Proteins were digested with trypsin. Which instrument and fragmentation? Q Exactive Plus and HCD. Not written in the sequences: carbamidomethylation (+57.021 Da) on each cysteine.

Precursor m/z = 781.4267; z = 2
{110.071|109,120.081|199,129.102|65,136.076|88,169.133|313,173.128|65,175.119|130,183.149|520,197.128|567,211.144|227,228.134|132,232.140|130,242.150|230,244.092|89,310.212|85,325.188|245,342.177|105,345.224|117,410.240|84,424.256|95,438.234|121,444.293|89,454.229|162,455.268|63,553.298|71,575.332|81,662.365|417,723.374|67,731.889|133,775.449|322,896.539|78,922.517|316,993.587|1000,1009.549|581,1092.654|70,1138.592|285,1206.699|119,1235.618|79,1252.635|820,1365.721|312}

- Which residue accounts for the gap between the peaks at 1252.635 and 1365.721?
  For a gap of 113.086, the match is leucine or isoleucine (L/I), with residue mass 113.084.

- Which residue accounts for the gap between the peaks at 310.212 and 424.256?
  Taking the difference yields 114.044, in agreement with asparagine (N), residue mass 114.043.

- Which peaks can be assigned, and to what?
  y1 at 175.119; y2 at 232.140; y3 at 345.224; y4 at 444.293; y5 at 575.332; y6 at 662.365; y7 at 775.449; y8 at 922.517; y9 at 1009.549; y10 at 1138.592; y11 at 1252.635; y12 at 1365.721; y13^2 at 731.889; b2 at 197.128; b3 at 310.212; b4 at 424.256; b5 at 553.298; y11-NH3 at 1235.618; y13-NH3^2 at 723.374; a2 at 169.133; int PI-CO at 183.149; int PI at 211.144; int IN at 228.134; int NE at 244.092; int PIN at 325.188; int PINE at 454.229; immonium F at 120.081

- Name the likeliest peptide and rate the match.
  VPINESFISMVIGR (confidence 99%)
Probably mixed in: GALINVPPPFLGLPR (2+), giving b3 at 242.150; y8 at 896.539; y9 at 993.587; y10 at 1092.654; y11 at 1206.699